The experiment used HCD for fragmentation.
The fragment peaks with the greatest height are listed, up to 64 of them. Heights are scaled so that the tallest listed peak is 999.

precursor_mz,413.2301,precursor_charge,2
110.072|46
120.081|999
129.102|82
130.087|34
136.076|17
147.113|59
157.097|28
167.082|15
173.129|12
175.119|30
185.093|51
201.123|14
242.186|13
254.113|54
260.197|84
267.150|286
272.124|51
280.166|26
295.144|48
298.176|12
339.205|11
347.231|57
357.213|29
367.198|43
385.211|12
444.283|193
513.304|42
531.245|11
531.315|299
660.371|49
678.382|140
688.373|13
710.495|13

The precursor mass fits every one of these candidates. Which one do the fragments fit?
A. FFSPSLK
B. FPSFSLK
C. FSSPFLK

A, sequence FFSPSLK. The counts of b and y ions that match are 7 for A, 4 for B and 3 for C.

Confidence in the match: confident
Fragment annotation:
y1+	147.113
y2+	260.197
y3+	347.231
y4+	444.283
y5+	531.315
y6+	678.382
b2+	295.144
y1-H2O+	129.102
y1-NH3+	130.087
y2-H2O+	242.186
y5-H2O+	513.304
y6-H2O+	660.371
a2+	267.150
internal SP-CO	157.097
internal SP-H2O	167.082
internal SL-CO	173.129
internal SP	185.093
internal SL	201.123
internal SPS-H2O	254.113
internal SPS	272.124
internal PSL-H2O	280.166
internal PSL	298.176
internal SPSL	385.211
Imm-F	120.081